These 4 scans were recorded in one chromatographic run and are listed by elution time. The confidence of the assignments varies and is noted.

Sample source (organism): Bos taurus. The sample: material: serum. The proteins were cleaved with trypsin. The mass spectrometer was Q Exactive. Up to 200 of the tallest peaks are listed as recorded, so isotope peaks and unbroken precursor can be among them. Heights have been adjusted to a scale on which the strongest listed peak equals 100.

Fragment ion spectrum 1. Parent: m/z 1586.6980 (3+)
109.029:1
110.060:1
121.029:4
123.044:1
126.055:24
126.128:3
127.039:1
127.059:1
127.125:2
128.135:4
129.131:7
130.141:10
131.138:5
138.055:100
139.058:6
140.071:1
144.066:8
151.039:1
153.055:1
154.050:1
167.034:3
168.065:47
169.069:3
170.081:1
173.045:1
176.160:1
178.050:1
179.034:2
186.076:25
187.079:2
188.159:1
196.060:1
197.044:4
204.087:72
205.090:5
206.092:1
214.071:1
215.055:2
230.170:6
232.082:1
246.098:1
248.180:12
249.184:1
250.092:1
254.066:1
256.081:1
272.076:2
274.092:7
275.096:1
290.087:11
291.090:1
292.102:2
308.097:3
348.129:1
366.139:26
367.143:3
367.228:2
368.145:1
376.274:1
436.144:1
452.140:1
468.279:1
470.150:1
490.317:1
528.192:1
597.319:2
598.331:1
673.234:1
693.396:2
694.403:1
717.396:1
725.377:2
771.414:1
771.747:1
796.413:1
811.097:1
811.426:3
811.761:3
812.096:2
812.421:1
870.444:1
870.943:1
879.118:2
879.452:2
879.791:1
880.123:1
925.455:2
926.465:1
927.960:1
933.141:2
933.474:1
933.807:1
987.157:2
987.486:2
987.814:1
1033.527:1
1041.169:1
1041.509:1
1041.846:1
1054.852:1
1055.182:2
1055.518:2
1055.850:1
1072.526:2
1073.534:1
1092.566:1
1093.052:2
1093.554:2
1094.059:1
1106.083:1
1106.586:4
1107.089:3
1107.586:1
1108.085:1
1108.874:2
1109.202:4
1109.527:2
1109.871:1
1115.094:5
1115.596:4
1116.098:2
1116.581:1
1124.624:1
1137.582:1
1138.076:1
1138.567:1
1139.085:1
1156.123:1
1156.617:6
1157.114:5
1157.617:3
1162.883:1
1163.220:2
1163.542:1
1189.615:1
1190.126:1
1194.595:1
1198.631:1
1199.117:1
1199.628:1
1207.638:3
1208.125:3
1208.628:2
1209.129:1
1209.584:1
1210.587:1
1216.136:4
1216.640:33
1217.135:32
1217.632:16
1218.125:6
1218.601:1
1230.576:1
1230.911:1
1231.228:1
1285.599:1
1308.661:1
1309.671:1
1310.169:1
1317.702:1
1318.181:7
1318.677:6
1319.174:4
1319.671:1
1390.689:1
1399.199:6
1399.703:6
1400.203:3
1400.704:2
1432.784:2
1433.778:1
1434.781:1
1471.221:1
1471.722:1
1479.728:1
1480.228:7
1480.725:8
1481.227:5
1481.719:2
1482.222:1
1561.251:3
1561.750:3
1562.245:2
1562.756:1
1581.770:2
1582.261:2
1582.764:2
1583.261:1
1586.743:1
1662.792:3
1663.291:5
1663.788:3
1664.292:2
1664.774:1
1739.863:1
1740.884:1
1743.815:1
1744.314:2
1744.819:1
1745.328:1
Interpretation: none found

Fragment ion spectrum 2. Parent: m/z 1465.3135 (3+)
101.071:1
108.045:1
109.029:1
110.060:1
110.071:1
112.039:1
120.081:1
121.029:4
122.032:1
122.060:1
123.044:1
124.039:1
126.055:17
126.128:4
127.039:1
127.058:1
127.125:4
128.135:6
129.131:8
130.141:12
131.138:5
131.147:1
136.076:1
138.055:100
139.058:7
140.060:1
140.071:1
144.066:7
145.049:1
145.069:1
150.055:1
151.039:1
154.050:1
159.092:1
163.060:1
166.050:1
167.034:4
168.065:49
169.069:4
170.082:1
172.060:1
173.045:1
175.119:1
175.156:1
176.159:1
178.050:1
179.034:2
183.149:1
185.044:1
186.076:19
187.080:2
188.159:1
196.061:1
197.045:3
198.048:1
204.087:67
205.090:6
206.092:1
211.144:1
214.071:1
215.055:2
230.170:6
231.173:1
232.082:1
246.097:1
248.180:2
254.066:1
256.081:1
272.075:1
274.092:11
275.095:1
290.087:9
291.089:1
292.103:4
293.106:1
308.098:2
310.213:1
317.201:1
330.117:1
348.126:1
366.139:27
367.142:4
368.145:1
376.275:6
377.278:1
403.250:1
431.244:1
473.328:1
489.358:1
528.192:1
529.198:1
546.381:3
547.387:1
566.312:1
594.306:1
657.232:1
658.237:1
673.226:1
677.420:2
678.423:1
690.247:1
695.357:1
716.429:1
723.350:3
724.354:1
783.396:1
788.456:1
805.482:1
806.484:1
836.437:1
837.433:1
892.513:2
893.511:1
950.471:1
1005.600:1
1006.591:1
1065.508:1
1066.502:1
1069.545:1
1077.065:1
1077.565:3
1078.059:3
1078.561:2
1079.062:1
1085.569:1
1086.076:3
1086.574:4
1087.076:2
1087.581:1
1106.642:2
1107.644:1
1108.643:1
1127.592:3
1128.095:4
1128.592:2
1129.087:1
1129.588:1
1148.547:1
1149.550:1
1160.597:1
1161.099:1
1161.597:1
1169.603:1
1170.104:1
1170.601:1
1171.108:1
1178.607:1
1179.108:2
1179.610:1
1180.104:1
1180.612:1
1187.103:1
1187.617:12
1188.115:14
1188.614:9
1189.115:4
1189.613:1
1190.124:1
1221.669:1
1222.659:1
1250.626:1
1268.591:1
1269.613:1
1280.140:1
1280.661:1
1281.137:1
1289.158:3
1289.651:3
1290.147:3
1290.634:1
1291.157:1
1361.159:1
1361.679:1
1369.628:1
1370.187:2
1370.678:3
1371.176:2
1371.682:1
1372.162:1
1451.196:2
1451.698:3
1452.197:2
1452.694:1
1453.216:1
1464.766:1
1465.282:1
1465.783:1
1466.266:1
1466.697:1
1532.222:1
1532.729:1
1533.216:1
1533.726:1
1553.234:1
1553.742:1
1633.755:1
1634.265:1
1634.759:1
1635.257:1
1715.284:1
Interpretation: [TMT6plex]-SNYELN[Glycan:HexNAc4Hex5NeuAc1NeuGc1]DTLSQMGIK[TMT6plex] isolated at M+2 (highly likely, 90%)
Modifications: a TMT 6/10/11-plex tag on the N-terminus, an N-glycan of composition HexNAc4Hex5NeuAc1NeuGc1 on N6 and a TMT 6/10/11-plex tag on K15
Elemental formula: C172[13C]8H293N27[15N]2O93S
Matched intensity: 81%
Interpreted peaks: 101.071 [imm(Q)], 126.128 [reporter], 127.125 [reporter], 128.135 [reporter], 129.131 [reporter], 130.141 [reporter], 131.138 [reporter], 131.147 [reporter], 138.055 [ox HexNAc fragment], 139.058 [ox HexNAc fragment M+1], 144.066 [ox HexNAc fragment], 145.069 [ox HexNAc fragment M+1], 168.065 [ox HexNAc-2H2O], 169.069 [ox HexNAc-2H2O M+1], 186.076 [ox HexNAc-H2O], 187.080 [ox HexNAc-H2O M+1], 204.087 [ox HexNAc], 205.090 [ox HexNAc M+1], 206.092 [ox HexNAc M+2], 230.170 [tag ion], 231.173 [tag ion M+1], 274.092 [ox NeuAc-H2O], 275.095 [ox NeuAc-H2O M+1], 290.087 [ox NeuGc-H2O], 291.089 [ox NeuGc-H2O M+1], 292.103 [ox NeuAc], 293.106 [ox NeuAc M+1], 308.098 [ox NeuGc], 366.139 [ox HexHexNAc], 367.142 [ox HexHexNAc M+1], 368.145 [ox HexHexNAc M+2], 376.275 [y1], 377.278 [y1 M+1], 431.244 [b2], 528.192 [ox Hex2HexNAc], 529.198 [ox Hex2HexNAc M+1], 546.381 [y3], 547.387 [y3 M+1], 594.306 [b3], 677.420 [y4], 678.423 [y4 M+1], 695.357 [a4], 723.350 [b4], 724.354 [b4 M+1], 836.437 [b5], 837.433 [b5 M+1], 892.513 [y6], 893.511 [y6 M+1], 1086.076 [Y0++], 1086.574 [Y0++ M+1], 1087.076 [Y0++ M+2], 1087.581 [Y0++ M+3], 1106.642 [y8], 1107.644 [y8 M+1], 1108.643 [y8 M+2], 1187.617 [Y1++], 1188.115 [Y1++ M+1], 1188.614 [Y1++ M+2], 1189.115 [Y1++ M+3], 1289.158 [Y2++], 1289.651 [Y2++ M+1], 1290.147 [Y2++ M+2], 1370.187 [Y3++], 1370.678 [Y3++ M+1], 1371.176 [Y3++ M+2], 1371.682 [Y3++ M+3], 1451.196 [Y4++], 1451.698 [Y4++ M+1], 1452.197 [Y4++ M+2], 1452.694 [Y4++ M+3]

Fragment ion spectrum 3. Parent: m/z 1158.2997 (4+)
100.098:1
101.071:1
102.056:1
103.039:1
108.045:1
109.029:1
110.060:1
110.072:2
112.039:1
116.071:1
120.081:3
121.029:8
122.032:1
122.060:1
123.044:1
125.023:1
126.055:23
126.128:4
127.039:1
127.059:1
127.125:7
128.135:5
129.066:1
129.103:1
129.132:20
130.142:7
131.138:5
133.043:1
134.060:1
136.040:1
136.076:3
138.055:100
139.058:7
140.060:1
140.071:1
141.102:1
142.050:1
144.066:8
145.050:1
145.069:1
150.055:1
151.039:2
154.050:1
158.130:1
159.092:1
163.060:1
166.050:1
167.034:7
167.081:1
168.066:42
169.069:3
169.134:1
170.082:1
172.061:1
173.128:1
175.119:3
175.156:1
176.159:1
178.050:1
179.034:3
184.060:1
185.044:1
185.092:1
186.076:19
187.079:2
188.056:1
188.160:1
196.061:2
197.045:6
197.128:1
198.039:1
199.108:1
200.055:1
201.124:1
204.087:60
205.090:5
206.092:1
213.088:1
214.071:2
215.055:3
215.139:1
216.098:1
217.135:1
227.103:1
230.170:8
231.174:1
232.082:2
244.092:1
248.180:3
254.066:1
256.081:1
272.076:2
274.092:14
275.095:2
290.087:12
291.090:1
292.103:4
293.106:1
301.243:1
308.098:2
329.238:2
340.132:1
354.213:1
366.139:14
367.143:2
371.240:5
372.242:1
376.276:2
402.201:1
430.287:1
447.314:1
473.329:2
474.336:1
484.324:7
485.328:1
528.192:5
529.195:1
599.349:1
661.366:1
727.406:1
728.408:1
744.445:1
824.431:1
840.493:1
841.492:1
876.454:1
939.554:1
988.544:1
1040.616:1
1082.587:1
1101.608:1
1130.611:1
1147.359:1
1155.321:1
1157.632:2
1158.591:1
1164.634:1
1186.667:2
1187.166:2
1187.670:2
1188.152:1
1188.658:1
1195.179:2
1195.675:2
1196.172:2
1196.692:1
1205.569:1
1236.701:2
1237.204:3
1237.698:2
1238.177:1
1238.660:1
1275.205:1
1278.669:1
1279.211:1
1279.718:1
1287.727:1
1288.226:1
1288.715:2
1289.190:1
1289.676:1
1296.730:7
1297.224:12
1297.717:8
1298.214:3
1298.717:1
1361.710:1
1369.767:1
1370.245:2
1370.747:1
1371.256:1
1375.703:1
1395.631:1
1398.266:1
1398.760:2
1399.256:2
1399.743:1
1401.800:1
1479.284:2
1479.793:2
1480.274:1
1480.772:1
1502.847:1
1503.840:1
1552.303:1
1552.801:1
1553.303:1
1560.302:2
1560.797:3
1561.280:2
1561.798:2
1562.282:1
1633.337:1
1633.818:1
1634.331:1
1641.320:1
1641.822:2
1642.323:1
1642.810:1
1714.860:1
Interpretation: [TMT6plex]-VTNETLTLTFTVLQDIPVR carrying about 2239 Da of N-glycan of unsettled composition, taking the precursor as the M+2 isotope peak (highly likely, 90%)
Interpreted peaks: 101.071 [imm(Q)], 102.056 [imm(E)], 120.081 [imm(F)], 126.128 [reporter], 127.125 [reporter], 128.135 [reporter], 129.132 [reporter], 130.142 [reporter], 131.138 [reporter], 138.055 [ox HexNAc fragment], 139.058 [ox HexNAc fragment M+1], 144.066 [ox HexNAc fragment], 145.069 [ox HexNAc fragment M+1], 168.066 [ox HexNAc-2H2O], 169.069 [ox HexNAc-2H2O M+1], 169.134 [int(PV-CO)], 173.128 [int(TV-CO)], 175.119 [y1], 186.076 [ox HexNAc-H2O], 187.079 [ox HexNAc-H2O M+1], 197.128 [int(PV)], 201.124 [int(TV)], 204.087 [ox HexNAc], 205.090 [ox HexNAc M+1], 206.092 [ox HexNAc M+2], 215.139 [int(TL)], 216.098 [int(TN)], 230.170 [tag ion], 231.174 [tag ion M+1], 244.092 [int(NE)], 329.238 [b1], 354.213 [y3-NH3], 366.139 [ox HexHexNAc], 367.143 [ox HexHexNAc M+1], 371.240 [y3], 372.242 [y3 M+1], 484.324 [y4], 485.328 [y4 M+1], 528.192 [ox Hex2HexNAc], 529.195 [ox Hex2HexNAc M+1], 599.349 [y5], 727.406 [y6], 728.408 [y6 M+1], 840.493 [y7], 841.492 [y7 M+1], 1195.179 [Y0++], 1195.675 [Y0++ M+1], 1196.172 [Y0++ M+2], 1296.730 [Y1++], 1297.224 [Y1++ M+1], 1297.717 [Y1++ M+2], 1298.214 [Y1++ M+3], 1398.266 [Y2++], 1398.760 [Y2++ M+1], 1399.256 [Y2++ M+2], 1479.284 [Y3++], 1479.793 [Y3++ M+1], 1560.302 [Y4++], 1560.797 [Y4++ M+1]

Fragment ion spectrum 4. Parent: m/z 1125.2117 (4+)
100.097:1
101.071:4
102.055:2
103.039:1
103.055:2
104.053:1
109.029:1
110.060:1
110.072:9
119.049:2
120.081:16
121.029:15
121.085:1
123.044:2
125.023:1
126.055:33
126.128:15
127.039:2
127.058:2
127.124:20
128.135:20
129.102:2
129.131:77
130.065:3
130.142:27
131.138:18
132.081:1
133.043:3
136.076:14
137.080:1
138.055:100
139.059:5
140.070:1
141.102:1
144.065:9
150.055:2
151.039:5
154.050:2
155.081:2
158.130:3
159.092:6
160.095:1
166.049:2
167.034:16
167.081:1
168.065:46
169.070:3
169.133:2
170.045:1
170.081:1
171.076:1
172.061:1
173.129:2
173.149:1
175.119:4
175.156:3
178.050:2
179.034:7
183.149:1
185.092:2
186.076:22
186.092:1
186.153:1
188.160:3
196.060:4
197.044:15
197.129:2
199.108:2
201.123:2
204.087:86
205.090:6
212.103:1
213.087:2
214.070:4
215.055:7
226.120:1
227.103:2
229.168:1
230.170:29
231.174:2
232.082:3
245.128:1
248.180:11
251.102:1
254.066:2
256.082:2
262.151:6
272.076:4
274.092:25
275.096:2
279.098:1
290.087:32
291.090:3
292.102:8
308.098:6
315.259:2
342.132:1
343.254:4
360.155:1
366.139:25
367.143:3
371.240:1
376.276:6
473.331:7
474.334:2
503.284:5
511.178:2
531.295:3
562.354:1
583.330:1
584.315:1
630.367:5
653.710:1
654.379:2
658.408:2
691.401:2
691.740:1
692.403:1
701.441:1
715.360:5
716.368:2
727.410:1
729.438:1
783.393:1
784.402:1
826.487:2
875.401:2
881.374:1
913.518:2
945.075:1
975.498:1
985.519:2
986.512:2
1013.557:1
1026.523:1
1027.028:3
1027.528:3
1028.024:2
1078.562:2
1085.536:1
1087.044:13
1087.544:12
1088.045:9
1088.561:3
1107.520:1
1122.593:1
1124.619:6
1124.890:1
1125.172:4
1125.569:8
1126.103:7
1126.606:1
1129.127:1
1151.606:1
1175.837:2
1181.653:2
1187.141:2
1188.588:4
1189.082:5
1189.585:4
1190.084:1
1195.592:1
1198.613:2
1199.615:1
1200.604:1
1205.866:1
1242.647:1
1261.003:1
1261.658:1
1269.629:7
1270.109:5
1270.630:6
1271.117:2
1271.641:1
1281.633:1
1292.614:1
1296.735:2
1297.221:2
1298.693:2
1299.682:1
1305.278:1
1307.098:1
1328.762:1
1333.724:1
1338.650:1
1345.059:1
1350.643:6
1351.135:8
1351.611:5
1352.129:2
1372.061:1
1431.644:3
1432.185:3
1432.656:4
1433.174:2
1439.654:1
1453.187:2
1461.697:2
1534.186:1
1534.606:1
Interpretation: [TMT6plex]-LC[Carbamidomethyl]PDC[Carbamidomethyl]PLLAPLNDSR with an N-glycan of about 2528 Da, composition not settled (highly likely, 90%)
Interpreted peaks: 126.128 [reporter], 127.124 [reporter], 128.135 [reporter], 129.131 [reporter], 130.142 [reporter], 131.138 [reporter], 133.043 [imm(C(cam))], 138.055 [ox HexNAc fragment], 139.059 [ox HexNAc fragment M+1], 144.065 [ox HexNAc fragment], 168.065 [ox HexNAc-2H2O], 169.070 [ox HexNAc-2H2O M+1], 175.119 [y1], 185.092 [int(PD-CO)], 186.076 [ox HexNAc-H2O], 204.087 [ox HexNAc], 205.090 [ox HexNAc M+1], 213.087 [int(PD)], 230.170 [tag ion], 231.174 [tag ion M+1], 262.151 [y2], 274.092 [ox NeuAc-H2O], 275.096 [ox NeuAc-H2O M+1], 290.087 [ox NeuGc-H2O], 291.090 [ox NeuGc-H2O M+1], 292.102 [ox NeuAc], 308.098 [ox NeuGc], 315.259 [a1], 343.254 [b1], 366.139 [ox HexHexNAc], 367.143 [ox HexHexNAc M+1], 503.284 [b2], 715.360 [b4], 716.368 [b4 M+1], 875.401 [b5], 1085.536 [b7], 1087.044 [Y1++], 1087.544 [Y1++ M+1], 1088.045 [Y1++ M+2], 1188.588 [Y2++], 1189.082 [Y2++ M+1], 1189.585 [Y2++ M+2], 1190.084 [Y2++ M+3], 1198.613 [b8], 1199.615 [b8 M+1], 1350.643 [Y4++], 1351.135 [Y4++ M+1]